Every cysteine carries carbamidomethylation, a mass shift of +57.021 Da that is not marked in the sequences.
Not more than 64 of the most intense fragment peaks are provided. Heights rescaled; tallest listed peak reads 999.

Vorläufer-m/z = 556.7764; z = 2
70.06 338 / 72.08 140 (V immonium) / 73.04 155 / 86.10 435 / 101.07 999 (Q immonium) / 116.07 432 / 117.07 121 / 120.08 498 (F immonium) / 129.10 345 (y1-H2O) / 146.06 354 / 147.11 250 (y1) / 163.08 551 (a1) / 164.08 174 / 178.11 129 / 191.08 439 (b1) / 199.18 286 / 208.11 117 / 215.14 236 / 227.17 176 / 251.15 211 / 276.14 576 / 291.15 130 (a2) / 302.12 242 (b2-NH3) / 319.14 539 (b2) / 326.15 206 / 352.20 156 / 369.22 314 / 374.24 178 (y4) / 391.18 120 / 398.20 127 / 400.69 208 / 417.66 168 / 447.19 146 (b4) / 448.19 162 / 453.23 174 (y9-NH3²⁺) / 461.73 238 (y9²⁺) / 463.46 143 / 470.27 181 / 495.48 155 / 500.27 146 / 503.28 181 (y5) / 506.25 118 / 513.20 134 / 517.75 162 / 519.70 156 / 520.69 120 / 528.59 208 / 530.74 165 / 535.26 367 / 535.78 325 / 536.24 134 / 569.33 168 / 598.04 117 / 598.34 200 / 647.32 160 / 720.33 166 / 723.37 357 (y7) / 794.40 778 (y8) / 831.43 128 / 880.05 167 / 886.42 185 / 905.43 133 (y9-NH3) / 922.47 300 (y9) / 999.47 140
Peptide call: [Carbamyl]-FQAGYEAGVK (prob. 85%)
Formula: C50H73N13O16
Theoretical neutral mass: 1111.5298 Da
Precursor error: +7.6 ppm
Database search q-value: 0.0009
Protein match: ABC transporter (HFX_1477, I3R4M5)
Protein positions: 210-219
Measured neutral mass: 1111.538 Da
Order taken from the database: A7-V9

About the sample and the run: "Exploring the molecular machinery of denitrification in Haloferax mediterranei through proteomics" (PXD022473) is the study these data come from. Species: Haloferax mediterranei ATCC 33500. Cleavage enzyme: trypsin. The technique used to fragment the peptides was CID.